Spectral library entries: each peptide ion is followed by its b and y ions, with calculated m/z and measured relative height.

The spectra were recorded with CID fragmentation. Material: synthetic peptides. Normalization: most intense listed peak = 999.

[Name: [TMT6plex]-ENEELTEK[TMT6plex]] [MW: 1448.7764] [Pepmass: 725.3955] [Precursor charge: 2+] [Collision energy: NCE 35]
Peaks
376.276 999 (y1),
602.298 889 (b3),
1074.515 849 (b7),
848.493 769 (y5),
719.450 759 (y4),
1091.578 759 (y7),
606.366 739 (y3),
844.425 609 (b5),
731.341 480 (b4),
359.213 440 (b1),
505.318 420 (y2),
945.473 380 (b6),
473.256 360 (b2),
977.535 250 (y6),
360.229 20 (y4²⁺),
489.271 10 (y6²⁺)
END

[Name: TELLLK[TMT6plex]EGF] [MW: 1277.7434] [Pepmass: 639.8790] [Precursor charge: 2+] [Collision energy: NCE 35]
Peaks
709.408 999 (y4),
927.608 799 (b6),
557.339 779 (b8²⁺),
528.829 769 (b7²⁺),
822.492 749 (y5),
344.182 519 (b3),
524.834 440 (y7²⁺),
457.266 370 (b4),
570.350 340 (b5),
935.576 340 (y6),
464.307 260 (b6²⁺),
231.098 240 (b2),
352.150 180 (y3),
468.292 110 (y6²⁺),
1048.660 110 (y7),
411.750 70 (y5²⁺),
1056.650 50 (b7),
589.355 30 (y8²⁺),
223.108 20 (y2),
1113.672 20 (b8)
END

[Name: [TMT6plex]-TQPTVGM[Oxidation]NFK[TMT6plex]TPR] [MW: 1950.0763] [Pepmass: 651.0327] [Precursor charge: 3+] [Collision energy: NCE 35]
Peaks
746.911 999 (y11²⁺),
459.276 749 (b2),
810.940 500 (y12²⁺),
840.463 500 (b11²⁺),
331.218 250 (b1),
496.298 250 (y6²⁺),
756.445 250 (b5),
813.467 250 (b6),
888.990 250 (b12²⁺)
END

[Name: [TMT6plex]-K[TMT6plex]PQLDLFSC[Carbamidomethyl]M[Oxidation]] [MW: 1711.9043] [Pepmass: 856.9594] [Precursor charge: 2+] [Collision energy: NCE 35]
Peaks
587.428 999 (b1),
520.829 922 (b5²⁺),
650.905 768 (b7²⁺),
774.436 692 (b9²⁺),
1040.651 538 (b5),
1126.491 538 (y9),
577.371 461 (b6²⁺),
1300.803 461 (b7),
694.421 384 (b8²⁺),
1153.734 307 (b6),
413.116 154 (y3),
673.268 154 (y5),
925.624 154 (b4),
1387.835 154 (b8),
326.084 77 (y2),
560.184 77 (y4),
812.539 77 (b3)
END